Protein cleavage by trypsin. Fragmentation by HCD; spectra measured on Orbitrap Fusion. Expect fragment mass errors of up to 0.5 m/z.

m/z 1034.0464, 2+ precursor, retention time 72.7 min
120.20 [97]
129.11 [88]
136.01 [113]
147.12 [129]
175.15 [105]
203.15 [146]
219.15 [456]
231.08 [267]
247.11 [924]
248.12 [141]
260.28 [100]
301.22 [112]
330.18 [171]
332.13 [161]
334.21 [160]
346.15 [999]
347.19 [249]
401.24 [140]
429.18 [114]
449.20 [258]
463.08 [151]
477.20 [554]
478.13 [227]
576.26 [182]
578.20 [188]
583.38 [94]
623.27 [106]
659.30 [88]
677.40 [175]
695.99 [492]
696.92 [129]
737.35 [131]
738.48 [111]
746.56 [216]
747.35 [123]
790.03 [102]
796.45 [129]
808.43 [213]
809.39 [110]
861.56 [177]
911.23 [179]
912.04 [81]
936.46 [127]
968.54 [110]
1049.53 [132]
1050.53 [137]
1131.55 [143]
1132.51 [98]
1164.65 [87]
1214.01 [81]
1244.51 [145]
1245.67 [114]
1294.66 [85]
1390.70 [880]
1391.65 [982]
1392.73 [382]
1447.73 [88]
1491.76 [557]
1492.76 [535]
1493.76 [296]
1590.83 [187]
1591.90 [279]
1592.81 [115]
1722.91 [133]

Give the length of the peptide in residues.
Number of residues: 18.

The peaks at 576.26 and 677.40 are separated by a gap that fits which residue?
gap=101.14; residue=threonine (T); residue mass=101.05

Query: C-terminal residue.
Lysine [K].

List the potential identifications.
FVVMVTPEDLKANAEYIK
Confidence: 0.99

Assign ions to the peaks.
346.15 -> b3; 247.11 -> b2; 1390.70 -> y12; 1491.76 -> y13; 477.20 -> b4; 1492.76 -> y13 iso1; 695.99 -> y12 2+; 219.15 -> a2; 449.20 -> a4; 478.13 -> b4 iso1; 746.56 -> y13 2+; 808.43 -> y7; 1590.83 -> y14; 576.26 -> b5; 911.23 -> y16 2+; 861.56 -> y15 2+; 677.40 -> b6; 1131.55 -> b10; 1049.53 -> y9; 737.35 -> y6; 147.12 -> y1; 936.46 -> y8; 136.01 -> Imm-Y; 809.39 -> y7 iso1; 623.27 -> y5; 260.28 -> y2; 1132.51 -> b10 iso1; 659.30 -> b6-H2O; 129.11 -> y1-H2O; 1164.65 -> y10

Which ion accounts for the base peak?
Ion b3 is the peak at m/z 346.15: the first 3 residues (FVV), charge 1+.

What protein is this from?
acetyl-CoA carboxylase (LOC108715603, A0A1L8HZX3), residues 255 to 272; it is shared, with other genes numbering 3.